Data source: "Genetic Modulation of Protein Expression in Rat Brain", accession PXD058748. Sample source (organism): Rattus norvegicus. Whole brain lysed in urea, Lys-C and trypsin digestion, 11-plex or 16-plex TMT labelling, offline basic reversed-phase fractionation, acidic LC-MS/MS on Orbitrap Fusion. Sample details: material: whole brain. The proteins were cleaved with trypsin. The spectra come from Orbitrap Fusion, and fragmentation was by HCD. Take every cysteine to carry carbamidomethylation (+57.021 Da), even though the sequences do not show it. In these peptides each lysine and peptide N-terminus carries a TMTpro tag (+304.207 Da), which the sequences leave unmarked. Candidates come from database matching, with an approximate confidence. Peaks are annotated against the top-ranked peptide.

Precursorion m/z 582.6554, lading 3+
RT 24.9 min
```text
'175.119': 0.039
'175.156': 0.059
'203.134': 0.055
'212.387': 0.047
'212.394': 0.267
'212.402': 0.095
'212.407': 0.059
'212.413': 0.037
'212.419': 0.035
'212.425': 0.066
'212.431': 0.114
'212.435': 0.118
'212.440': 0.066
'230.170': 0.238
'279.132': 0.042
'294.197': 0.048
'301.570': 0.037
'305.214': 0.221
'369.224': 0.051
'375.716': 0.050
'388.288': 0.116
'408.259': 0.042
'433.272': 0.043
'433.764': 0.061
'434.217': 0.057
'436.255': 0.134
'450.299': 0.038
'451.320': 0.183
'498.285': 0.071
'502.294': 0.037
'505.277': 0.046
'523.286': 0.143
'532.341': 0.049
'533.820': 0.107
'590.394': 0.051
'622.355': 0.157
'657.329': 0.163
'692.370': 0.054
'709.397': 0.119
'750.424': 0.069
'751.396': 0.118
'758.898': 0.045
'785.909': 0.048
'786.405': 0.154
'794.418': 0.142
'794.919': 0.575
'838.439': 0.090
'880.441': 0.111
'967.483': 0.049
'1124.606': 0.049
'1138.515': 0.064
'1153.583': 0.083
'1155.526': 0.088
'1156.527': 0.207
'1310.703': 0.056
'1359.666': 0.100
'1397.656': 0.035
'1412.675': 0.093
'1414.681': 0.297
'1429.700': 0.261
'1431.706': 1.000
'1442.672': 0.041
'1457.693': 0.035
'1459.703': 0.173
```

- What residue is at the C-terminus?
  Lysine (K).

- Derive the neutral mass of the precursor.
  It comes to 1744.944 Da, via (m/z − 1.00728) × 3.

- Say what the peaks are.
  y1 = 451.320; y4++ = 433.764; y5++ = 498.285; y6 = 1124.606; y8 = 1310.703; b1 = 436.255; b2 = 523.286; b3 = 622.355; b4 = 751.396; b5 = 880.441; y2-NH3 = 590.394; y3-NH3 = 750.424; y3-NH3++ = 375.716; b2-H2O = 505.277; a1 = 408.259; cleaved tag = 305.214

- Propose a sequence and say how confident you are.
  MSVEEVCRK (99%)

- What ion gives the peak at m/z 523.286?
  It is b2 at m/z 523.286: the first 2 residues (MS), charge 1+.

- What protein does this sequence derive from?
  Sodium/potassium-transporting ATPase subunit alpha-3 (Atp1a3, P06687), residues 36 to 44.

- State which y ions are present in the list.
  y1, y4, y5, y6 and y8.